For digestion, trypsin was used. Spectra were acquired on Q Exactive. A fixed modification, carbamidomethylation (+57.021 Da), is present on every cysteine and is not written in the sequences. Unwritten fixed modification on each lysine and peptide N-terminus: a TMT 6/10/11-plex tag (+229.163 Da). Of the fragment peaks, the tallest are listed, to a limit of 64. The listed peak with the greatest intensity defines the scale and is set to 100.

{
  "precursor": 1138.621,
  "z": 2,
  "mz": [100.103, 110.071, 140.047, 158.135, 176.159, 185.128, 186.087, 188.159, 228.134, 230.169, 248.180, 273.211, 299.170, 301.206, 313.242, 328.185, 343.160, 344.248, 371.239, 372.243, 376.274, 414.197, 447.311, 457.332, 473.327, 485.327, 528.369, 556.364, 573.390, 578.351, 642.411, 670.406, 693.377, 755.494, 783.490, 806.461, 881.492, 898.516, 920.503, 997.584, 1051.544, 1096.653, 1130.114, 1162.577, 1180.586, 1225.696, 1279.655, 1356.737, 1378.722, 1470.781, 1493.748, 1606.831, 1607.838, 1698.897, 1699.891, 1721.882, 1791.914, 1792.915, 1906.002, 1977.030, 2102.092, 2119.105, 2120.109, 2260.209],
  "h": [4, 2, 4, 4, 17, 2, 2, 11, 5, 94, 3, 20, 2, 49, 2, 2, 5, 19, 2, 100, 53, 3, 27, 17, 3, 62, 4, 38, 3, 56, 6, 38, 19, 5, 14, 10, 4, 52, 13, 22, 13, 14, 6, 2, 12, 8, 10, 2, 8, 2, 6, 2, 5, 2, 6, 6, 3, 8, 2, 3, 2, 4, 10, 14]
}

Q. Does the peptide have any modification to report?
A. No, none.

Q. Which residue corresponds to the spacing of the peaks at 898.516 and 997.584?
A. The separation is 99.068, consistent with valine (V) at residue mass 99.068.

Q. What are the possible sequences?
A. AAIANLDVVEMNLDMAK
How sure: confident
Runners-up: none

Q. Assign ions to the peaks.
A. 372.243: b2, 230.169: whole tag, 485.327: b3, 578.351: y3, 376.274: y1, 898.516: b7, 301.206: b1, 556.364: b4, 670.406: b5, 447.311: y2, 997.584: b8, 273.211: a1, 344.248: a2, 693.377: y4, 457.332: a3, 783.490: b6, 1096.653: b9, 1051.544: y7, 920.503: y6, 1180.586: y8, 806.461: y5, 1279.655: y9, 1225.696: b10, 1378.722: y10, 1130.114: prec-NH3 2+, 642.411: a5, 1493.748: y11, 755.494: a6, 343.160: internal NLD, 228.134: internal NL, 881.492: b7-NH3, 528.369: a4, 414.197: internal ANLD, 1791.914: y14, 1162.577: y8-H2O, 185.128: internal AI, 299.170: internal IAN, 1356.737: b11, 1606.831: y12, 1470.781: b12, 328.185: internal LDV, 1698.897: b14, 186.087: internal AN

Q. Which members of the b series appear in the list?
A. b1, b2, b3, b4, b5, b6, b7, b8, b9, b10, b11, b12 and b14.

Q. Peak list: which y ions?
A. y1, y2, y3, y4, y5, y6, y7, y8, y9, y10, y11, y12 and y14.

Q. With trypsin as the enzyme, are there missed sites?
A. None present.